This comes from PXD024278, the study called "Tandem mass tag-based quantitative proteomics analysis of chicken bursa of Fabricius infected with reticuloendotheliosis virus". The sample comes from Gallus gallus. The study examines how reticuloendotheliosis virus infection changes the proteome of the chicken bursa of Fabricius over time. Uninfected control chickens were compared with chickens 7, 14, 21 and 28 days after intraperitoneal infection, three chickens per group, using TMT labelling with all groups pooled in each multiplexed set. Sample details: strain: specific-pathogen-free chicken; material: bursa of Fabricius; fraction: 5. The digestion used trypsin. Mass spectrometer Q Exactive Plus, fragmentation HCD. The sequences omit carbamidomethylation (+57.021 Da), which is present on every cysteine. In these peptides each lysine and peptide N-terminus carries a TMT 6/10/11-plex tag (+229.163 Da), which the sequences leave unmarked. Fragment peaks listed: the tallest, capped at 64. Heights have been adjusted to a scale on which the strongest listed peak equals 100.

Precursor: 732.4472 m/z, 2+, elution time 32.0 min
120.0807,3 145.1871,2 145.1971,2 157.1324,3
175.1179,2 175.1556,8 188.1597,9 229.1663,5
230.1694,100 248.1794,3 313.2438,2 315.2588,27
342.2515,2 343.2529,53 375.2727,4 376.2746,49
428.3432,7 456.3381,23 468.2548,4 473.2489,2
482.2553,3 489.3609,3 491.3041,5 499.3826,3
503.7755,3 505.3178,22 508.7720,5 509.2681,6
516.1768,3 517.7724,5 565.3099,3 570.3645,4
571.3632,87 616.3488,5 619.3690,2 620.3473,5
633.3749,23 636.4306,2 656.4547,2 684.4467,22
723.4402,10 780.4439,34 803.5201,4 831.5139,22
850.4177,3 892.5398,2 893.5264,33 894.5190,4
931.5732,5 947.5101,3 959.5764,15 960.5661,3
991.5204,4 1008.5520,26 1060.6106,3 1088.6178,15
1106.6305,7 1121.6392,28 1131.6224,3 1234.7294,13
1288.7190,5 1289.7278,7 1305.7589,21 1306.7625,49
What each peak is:
376.2746  y1
505.3178  y2
633.3749  y3
780.4439  y4
893.5264  y5
1008.5520  y6
1121.6392  y7
343.2529  b1
456.3381  b2
571.3632  b3
684.4467  b4
831.5139  b5
959.5764  b6
1088.6178  b7
616.3488  y3-NH3
991.5204  y6-NH3
315.2588  a1
428.3432  a2
656.4547  a4
803.5201  a5
931.5732  a6
723.4402  precursor-H2O 2+
120.0807  F immonium
230.1694  tag ion
Best match: LIDIFQEK
Reliability: firm, 99%
Calculated monoisotopic mass: 1462.8801 Da | Explained intensity: 73% | Bonds covered: 7 of 7 | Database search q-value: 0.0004 | From protein: Holocarboxylase synthetase (HLCS, A0A8V0YIG6) | Taxon: Gallus gallus | Precursor neutral mass: 1462.880 Da